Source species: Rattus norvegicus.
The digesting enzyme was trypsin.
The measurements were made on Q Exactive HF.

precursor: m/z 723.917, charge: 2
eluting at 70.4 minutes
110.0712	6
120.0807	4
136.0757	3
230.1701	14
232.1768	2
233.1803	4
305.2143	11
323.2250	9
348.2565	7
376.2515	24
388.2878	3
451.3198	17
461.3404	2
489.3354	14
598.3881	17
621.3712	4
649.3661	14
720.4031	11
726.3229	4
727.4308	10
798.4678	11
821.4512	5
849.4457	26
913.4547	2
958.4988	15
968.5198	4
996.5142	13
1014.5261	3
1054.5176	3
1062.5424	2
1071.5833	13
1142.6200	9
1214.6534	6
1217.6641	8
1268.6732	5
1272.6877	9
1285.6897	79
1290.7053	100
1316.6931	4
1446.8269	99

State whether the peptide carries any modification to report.
Yes. Modification entry: a TMTpro tag on the N-terminus, carbamidomethylation on C3 and a TMTpro tag on K7.

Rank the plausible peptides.
* (+304.21)-ALC(+57.02)AEFK(+304.21), probability 0.99

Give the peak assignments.
1446.8269,precursor
849.4457,b5
376.2515,b1
451.3198,y1
598.3881,y2
958.4988,y5
649.3661,b3
489.3354,b2
1071.5833,y6
996.5142,b6
720.4031,b4
305.2143,intact tag
798.4678,y4
727.4308,y3
348.2565,a1
821.4512,a5
120.0807,immonium F
968.5198,a6
621.3712,a3
461.3404,a2

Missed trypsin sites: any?
Missed cleavages: none.

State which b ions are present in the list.
b1, b2, b3, b4, b5 and b6.